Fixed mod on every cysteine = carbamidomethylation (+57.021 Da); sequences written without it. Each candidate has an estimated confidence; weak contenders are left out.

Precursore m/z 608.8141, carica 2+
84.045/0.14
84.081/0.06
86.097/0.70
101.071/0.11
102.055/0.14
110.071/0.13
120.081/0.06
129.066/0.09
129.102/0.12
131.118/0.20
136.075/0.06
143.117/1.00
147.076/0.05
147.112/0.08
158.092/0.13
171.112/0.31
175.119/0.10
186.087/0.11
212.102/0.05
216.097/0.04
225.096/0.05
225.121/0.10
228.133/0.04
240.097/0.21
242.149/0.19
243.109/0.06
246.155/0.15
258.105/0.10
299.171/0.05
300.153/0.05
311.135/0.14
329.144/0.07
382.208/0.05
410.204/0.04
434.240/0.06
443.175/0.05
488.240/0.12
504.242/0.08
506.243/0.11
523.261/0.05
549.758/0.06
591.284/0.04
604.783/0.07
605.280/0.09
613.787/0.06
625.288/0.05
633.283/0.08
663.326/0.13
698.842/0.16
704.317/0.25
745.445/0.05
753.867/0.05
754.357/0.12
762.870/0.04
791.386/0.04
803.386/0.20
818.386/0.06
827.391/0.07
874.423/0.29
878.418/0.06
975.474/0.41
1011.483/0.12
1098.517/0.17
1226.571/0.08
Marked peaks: [(147.112, "y1"), (434.240, "y3"), (791.386, "y6"), (878.418, "y7"), (975.474, "y8"), (488.240, "y8++"), (242.149, "b2"), (129.102, "y1-H2O"), (225.121, "b2-NH3"), (443.175, "int PSEE"), (84.045, "E-H2O immonium"), (84.081, "K-NH3 immonium"), (86.097, "L/I immonium"), (101.071, "Q immonium"), (102.055, "E immonium")]
Peptide call: LQPSEEVTWK, very strong, 99%
Modified residues: none
Molecular formula: C55H85N13O18
Mass error: +0.1 ppm
Explained intensity: 29%
Bonds covered: 5 of 9
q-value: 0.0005
Protein: NADH dehydrogenase [ubiquinone] 1 beta subcomplex subunit 1 (NDUFB1, O75438)
Neutral mass: 1215.614 Da
Cleavage: one end was not made by the enzyme

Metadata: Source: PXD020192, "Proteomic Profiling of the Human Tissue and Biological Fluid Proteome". The sample material stems from Homo sapiens. Experimental condition: material: frontal cortex; clinical group: normal. The proteins had been digested by trypsin. Fragmentation by HCD; spectra measured on Q Exactive HF.